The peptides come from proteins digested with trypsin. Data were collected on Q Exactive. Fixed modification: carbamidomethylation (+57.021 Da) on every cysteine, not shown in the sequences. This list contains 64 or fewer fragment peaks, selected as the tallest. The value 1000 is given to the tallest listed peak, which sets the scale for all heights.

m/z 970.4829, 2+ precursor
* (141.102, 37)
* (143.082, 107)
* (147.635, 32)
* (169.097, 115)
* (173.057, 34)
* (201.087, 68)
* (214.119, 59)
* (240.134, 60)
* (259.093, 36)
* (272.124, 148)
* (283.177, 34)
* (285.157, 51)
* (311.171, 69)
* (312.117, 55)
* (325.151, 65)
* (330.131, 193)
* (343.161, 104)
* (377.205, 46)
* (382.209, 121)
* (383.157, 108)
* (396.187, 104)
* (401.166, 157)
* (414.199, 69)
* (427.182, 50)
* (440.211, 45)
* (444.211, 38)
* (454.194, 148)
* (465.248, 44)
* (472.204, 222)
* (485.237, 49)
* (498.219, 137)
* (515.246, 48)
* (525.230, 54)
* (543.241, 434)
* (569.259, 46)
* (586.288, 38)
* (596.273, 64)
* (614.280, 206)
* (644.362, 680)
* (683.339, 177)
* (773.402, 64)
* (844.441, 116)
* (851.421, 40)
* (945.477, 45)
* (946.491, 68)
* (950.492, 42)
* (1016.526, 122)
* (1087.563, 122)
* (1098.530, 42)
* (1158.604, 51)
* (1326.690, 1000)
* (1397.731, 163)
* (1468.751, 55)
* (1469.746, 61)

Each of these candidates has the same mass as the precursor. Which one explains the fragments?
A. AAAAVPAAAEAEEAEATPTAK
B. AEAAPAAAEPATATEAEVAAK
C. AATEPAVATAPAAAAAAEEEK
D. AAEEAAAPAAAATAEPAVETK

D, AAEEAAAPAAAATAEPAVETK. Counting the matched b and y ions gives 3 for A, 5 for B, 1 for C and 15 for D.

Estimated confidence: 99%
Peak annotations: int AP-CO = 141.102; b2 = 143.082; int AP = 169.097; int AE = 201.087; int AAA = 214.119; int AAP = 240.134; int EE = 259.093; b3 = 272.124; int AAAA = 285.157; int AAAP = 311.171; int AEE-H2O = 312.117; int AEE = 330.131; int EAAA = 343.161; y3 = 377.205; int PAAAA = 382.209; b4-H2O = 383.157; b4 = 401.166; a5 = 444.211; b5-H2O = 454.194; b5 = 472.204; a6 = 515.246; b6-H2O = 525.230; b6 = 543.241; b7-H2O = 596.273; b7 = 614.280; y6 = 644.362; y7 = 773.402; y8 = 844.441; y10 = 1016.526; y11 = 1087.563; y12 = 1158.604; y14 = 1326.690; y15 = 1397.731